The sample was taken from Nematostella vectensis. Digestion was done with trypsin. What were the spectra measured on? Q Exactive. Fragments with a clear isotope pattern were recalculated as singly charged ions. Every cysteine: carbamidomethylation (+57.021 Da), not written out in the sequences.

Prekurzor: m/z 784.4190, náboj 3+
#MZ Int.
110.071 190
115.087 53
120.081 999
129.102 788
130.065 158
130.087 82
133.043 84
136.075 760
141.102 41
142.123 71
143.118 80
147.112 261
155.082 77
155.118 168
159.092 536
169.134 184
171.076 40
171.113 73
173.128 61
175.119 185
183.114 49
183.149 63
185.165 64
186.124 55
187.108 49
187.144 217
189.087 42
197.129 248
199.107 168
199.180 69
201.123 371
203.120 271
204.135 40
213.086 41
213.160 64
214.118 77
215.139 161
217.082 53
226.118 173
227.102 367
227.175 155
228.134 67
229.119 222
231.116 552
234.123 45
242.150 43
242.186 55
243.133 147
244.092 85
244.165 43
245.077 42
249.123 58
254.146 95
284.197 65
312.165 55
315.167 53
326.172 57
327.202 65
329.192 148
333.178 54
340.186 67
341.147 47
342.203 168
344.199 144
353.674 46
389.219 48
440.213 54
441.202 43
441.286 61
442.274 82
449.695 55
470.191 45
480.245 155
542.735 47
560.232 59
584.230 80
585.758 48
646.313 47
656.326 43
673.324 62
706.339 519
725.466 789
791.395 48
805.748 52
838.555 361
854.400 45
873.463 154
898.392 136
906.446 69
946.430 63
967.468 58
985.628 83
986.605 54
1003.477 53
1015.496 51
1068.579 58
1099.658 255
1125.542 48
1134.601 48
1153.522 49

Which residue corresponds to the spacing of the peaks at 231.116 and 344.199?
Taking the difference yields 113.083, in agreement with leucine or isoleucine (L/I), residue mass 113.084.

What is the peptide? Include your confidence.
VMIPQDENPEVNFIGLLIGPR
Chance of being right: 99%

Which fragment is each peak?
| m/z | ion |
|---|---|
| 120.081 | immonium F |
| 175.119 | y1 |
| 203.120 | a2 |
| 231.116 | b2 |
| 284.197 | internal-IGL |
| 312.165 | y3-NH3 |
| 326.172 | internal-PEV |
| 329.192 | y3 |
| 341.147 | internal-PQD |
| 344.199 | b3 |
| 440.213 | internal-NPEV |
| 442.274 | y4 |
| 470.191 | internal-PQDE |
| 584.230 | internal-PQDEN |
| 725.466 | y7 |
| 838.555 | y8 |
| 985.628 | y9 |
| 1099.658 | y10 |
| 1153.522 | b10 |

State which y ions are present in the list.
y1, y3, y4, y7, y8, y9 and y10.